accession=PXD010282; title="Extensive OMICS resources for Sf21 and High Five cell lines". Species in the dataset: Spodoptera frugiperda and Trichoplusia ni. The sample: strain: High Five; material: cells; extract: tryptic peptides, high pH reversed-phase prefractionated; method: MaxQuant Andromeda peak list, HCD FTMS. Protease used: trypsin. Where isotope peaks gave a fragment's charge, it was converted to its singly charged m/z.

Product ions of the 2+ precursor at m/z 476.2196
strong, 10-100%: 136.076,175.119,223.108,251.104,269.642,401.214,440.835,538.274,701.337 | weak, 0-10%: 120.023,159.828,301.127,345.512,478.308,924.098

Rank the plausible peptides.
SYYHPER (prob. 98%)

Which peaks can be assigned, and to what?
175.12 -> y1, 401.21 -> y3, 538.27 -> y4, 269.64 -> y4++, 701.34 -> y5, 251.10 -> b2, 223.11 -> a2, 301.13 -> int(YH), 136.08 -> Y immonium

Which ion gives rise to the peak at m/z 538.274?
m/z 538.274 is assigned as y4, that is, the last 4 residues (HPER), charge 1+.

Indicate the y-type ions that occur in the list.
y1, y3, y4 and y5.